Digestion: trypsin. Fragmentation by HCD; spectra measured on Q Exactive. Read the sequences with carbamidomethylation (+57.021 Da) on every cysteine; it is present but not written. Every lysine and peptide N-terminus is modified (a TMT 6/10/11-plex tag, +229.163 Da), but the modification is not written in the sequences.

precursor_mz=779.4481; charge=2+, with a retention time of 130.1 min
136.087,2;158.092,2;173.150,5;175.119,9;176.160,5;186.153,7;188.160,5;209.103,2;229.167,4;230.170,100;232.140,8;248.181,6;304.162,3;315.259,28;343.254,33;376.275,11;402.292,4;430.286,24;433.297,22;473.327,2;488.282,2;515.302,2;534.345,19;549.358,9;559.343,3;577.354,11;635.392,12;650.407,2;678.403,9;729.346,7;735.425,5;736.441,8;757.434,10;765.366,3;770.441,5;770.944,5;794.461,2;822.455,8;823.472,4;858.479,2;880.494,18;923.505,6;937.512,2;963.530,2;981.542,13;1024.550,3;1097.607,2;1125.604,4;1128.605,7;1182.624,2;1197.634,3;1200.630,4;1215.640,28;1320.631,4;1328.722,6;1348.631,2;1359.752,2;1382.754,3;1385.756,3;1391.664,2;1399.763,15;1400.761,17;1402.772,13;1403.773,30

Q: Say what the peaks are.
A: whole tag 230.170, a1 315.259, b1 343.254, y1 376.275, a2 402.292, b2 430.286, y2 433.297, y3 534.345, a3 549.358, b3-18 559.343, b3 577.354, y4 635.392, a4 650.407, b4 678.403, b5 735.425, y5 736.441, prec-18^2 770.441, prec-18^2 iso1 770.944, a6 794.461, b6 822.455, y6 823.472, y7 880.494, b7 923.505, y8-18 963.530, y8 981.542, b8 1024.550, a9 1097.607, b9 1125.604, y9 1128.605, b10 1182.624, y10-18 1197.634, y10 1215.640

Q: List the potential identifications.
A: ISFTGSTTTGK
How sure: high

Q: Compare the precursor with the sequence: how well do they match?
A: Referenced to the computed m/z of 779.4481, the error is +0.1 ppm.

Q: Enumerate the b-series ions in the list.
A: b1, b2, b3, b4, b5, b6, b7, b8, b9 and b10.

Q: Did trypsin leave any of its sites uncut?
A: No.